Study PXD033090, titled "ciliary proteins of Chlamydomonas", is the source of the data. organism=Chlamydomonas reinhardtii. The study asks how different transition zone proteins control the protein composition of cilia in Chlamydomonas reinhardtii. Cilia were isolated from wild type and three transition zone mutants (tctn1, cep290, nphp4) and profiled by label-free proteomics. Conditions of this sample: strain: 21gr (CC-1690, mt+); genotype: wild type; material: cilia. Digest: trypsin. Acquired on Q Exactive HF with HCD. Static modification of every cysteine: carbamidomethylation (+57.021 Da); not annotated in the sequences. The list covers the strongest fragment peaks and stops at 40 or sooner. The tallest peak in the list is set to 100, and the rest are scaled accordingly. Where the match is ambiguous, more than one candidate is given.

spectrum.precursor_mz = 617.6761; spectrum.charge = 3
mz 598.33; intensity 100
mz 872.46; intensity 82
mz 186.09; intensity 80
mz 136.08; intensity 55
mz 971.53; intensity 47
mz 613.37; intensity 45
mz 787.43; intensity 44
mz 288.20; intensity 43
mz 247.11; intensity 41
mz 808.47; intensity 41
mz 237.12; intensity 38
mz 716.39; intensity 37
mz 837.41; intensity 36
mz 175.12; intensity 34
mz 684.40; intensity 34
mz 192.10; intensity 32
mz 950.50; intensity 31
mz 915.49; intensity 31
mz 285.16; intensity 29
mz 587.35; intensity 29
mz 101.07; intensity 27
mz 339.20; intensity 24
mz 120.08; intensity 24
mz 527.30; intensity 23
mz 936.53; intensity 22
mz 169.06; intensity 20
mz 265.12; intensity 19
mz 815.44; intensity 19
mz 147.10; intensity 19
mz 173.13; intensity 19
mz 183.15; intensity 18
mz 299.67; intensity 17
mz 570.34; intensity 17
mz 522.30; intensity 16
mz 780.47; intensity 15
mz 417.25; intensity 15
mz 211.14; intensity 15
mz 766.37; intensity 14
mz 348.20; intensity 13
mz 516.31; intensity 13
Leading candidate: REQLAPLQQAEAVEIR
Reliability: very strong, 99%
Next best: nothing close
Formula: C79H135N25O26; Monoisotopic mass: 1850.0010 Da; Precursor mass error: +2.9 ppm; Matched intensity: 43%; Cleavages seen: 12 of 15; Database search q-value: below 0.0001; Precursor neutral mass: 1850.006 Da; Residues the ladder does not order: R1-L4
Fragment assignments: 598.33 -> b5 | 787.43 -> y7 | 288.20 -> y2 | 808.47 -> b7 | 716.39 -> y6 | 175.12 -> y1 | 915.49 -> y8 | 587.35 -> y5 | 101.07 -> immonium Q | 339.20 -> int PLQ | 527.30 -> b4 | 936.53 -> b8 | 299.67 -> b5++ | 570.34 -> a5 | 780.47 -> a7 | 417.25 -> y3 | 348.20 -> b6++ | 516.31 -> y4
Apparently also in the isolation window: GQVLAEDLSFR [z=2] - 186.09 -> b2 | 285.16 -> b3 | 522.30 -> y4 | 766.37 -> y6 | 837.41 -> y7 | 950.50 -> y8